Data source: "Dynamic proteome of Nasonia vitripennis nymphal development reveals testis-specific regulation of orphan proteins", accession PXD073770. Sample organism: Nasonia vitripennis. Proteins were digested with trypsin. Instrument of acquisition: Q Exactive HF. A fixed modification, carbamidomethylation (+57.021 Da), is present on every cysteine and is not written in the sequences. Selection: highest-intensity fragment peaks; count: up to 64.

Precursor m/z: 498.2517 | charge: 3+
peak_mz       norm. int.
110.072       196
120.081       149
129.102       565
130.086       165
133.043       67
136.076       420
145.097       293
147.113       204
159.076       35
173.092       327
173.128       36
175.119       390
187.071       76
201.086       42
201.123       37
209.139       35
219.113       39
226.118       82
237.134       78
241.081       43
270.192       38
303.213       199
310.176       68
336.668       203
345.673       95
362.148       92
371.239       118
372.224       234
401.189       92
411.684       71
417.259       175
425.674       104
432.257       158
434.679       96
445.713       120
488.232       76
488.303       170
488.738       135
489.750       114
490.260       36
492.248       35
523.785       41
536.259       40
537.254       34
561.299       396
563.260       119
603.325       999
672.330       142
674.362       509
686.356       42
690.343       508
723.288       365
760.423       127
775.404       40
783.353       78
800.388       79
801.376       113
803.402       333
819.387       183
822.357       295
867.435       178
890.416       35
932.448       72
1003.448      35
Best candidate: RLFADAEEEEKR [secure, 99%]
Molecular formula: C63H101N19O23
Calculated monoisotopic mass: 1491.7318 Da
Mass error: +1.0 ppm
Explained intensity: 54%
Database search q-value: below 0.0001
Order taken from the database: R1-L2
Fragment matches:
y1 175.119
y2 303.213
y3 432.257
y4 561.299
y5 690.343
y5²⁺ 345.673
y6 819.387
y7 890.416
y7²⁺ 445.713
b2 270.192
b3 417.259
b4 488.303
b5 603.325
b6 674.362
b7 803.402
b8 932.448
y5-H2O 672.330
y5-H2O²⁺ 336.668
y6-H2O 801.376
y6-H2O²⁺ 401.189
a7 775.404
prec-H2O³⁺ 492.248
int(AD-CO) 159.076
int(AE-CO) 173.092
int(AD) 187.071
int(AE) 201.086
int(FA) 219.113
imm(F) 120.081